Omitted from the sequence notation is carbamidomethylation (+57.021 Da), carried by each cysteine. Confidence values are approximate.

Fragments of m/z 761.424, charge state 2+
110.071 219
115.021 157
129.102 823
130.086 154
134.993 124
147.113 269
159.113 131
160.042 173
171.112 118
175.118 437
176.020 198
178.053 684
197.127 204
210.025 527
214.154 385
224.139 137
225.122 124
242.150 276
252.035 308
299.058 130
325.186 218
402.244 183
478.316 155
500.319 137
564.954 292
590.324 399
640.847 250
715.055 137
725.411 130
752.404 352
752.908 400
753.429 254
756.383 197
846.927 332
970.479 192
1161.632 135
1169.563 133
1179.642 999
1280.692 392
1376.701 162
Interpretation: QITPSLETHLVQR
Assignment confidence: highly likely
Monoisotopic mass: 1520.8311 Da; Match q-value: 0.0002; Observed mass: 1520.833 Da; Residues whose order the peaks leave open: Q1-I2, P4-E7, T8-L10, V11-Q12
Annotated peaks:
110.071 219 H immonium
115.021 157 ?
129.102 823 ?
130.086 154 ?
134.993 124 ?
147.113 269 ?
159.113 131 ?
160.042 173 ?
171.112 118 ?
175.118 437 y1
176.020 198 ?
178.053 684 ?
197.127 204 ?
210.025 527 ?
214.154 385 a2
224.139 137 b2-H2O
225.122 124 b2-NH3
242.150 276 b2
252.035 308 ?
299.058 130 ?
325.186 218 b3-H2O
402.244 183 y3
478.316 155 ?
500.319 137 ?
564.954 292 ?
590.324 399 y10++
640.847 250 y11++
715.055 137 ?
725.411 130 ?
752.404 352 ?
752.908 400 precursor-NH3++
753.429 254 y6
756.383 197 ?
846.927 332 ?
970.479 192 ?
1161.632 135 y10-H2O
1169.563 133 ?
1179.642 999 y10
1280.692 392 y11
1376.701 162 ?

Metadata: The study's record names Homo sapiens and Mus musculus. Peptides were generated by digestion with trypsin. Instrument of acquisition: Q Exactive.